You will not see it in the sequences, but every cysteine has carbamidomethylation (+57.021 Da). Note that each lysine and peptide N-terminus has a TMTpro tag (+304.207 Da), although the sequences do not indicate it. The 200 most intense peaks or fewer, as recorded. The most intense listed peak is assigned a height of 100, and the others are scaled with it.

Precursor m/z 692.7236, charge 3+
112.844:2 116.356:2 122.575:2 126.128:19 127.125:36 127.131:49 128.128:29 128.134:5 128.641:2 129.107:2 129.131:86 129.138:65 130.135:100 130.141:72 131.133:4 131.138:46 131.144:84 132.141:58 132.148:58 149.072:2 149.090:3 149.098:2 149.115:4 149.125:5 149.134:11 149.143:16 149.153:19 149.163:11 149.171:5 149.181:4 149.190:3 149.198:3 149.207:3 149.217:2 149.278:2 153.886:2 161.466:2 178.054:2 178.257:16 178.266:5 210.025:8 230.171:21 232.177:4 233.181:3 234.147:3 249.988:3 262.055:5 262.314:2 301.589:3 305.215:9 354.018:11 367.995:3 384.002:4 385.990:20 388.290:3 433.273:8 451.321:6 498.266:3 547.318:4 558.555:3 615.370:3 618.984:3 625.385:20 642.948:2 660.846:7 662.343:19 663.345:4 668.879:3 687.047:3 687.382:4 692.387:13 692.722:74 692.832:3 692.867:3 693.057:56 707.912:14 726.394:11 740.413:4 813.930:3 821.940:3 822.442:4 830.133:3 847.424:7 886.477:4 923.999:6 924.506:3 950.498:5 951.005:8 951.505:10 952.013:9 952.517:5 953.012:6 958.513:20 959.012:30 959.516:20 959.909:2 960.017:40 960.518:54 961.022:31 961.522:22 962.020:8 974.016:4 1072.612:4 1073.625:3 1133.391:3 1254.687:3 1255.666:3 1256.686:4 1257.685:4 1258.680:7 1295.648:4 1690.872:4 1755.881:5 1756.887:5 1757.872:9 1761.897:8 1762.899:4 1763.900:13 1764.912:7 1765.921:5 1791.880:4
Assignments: y1 +K at 451.321; y3 +SS at 625.385; y4 +D at 740.413; y6 2+ +GK at 615.370; y8 2+ +GQ at 707.912; y10 2+ +ND at 822.442; b1 +Q at 433.273; b2 +N at 547.318; b3 +D at 662.343; b5 +GQ at 847.424; b7 2+ +GK at 668.879; b8 2+ +D at 726.394; y10-NH3 2+ at 813.930; p-NH3 3+ at 687.047; p 3+ at 692.722; intact tag at 305.215; reporter at 126.128; reporter at 127.125; reporter at 127.131; reporter at 128.128; reporter at 128.134; reporter at 129.131; reporter at 129.138; reporter at 130.135; reporter at 130.141; reporter at 131.133; reporter at 131.138; reporter at 131.144; reporter at 132.141; reporter at 132.148; b3 M+1 at 663.345; p-NH3 3+ M+1 at 687.382; p 3+ M+1 at 693.057
Possible sequences:
1) QNDGQGKDSSK (confident)
Error: +2.9 ppm; Intensity explained: 59%; Bonds covered: 7 of 10; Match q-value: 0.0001; Taxon: Mus musculus; Observed mass: 2075.149 Da; Order taken from the database: G4-Q5, G6-K7

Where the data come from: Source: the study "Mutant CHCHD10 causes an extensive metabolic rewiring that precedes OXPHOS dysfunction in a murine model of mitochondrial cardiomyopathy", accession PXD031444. The sample under study is from Mus musculus. The proteins were cleaved with trypsin. The instrument in this experiment was Orbitrap Fusion Lumos; ions were fragmented by HCD.